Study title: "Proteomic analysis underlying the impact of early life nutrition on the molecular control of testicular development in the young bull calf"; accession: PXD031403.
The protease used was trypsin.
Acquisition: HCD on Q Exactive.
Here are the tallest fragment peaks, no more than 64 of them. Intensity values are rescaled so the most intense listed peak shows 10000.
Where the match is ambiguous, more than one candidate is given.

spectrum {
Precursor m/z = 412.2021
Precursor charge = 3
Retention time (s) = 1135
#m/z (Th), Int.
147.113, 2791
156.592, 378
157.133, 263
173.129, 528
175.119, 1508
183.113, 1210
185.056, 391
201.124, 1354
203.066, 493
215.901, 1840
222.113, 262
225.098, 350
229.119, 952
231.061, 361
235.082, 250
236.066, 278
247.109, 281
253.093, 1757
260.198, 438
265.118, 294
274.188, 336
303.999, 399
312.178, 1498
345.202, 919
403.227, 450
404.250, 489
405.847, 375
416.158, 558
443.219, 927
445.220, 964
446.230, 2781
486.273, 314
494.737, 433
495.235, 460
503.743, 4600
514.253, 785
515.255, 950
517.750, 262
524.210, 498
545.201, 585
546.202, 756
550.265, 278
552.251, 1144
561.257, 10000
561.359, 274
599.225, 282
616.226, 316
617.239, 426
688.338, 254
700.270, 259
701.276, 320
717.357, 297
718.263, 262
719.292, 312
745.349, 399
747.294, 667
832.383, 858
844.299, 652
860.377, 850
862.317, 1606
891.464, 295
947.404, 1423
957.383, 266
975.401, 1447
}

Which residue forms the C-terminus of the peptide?
K, lysine.

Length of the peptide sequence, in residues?
Number of residues: 11.

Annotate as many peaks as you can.
y10^2 at 561.257, y9^2 at 503.743, y1 at 147.113, y8^2 at 446.230, b9 at 975.401, a9 at 947.404, a2 at 201.124, y10-H2O^2 at 552.251, b2 at 229.119, y6^2 at 345.202, b5 at 546.202, int DS at 203.066, y4 at 404.250, y9-NH3^2 at 495.235, y2 at 260.198, y9-H2O^2 at 494.737, int DS-H2O at 185.056, int DD at 231.061, b9-H2O at 957.383

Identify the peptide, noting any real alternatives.
  LDDSDREGSIK | 0.99
Probable second peptide in the scan: DHYEATAMHR (3+, m/z 410.85): y1 at 175.119, b2 at 253.093, y2 at 312.178, b3 at 416.158, y3 at 443.219, y4 at 514.253, b4 at 545.201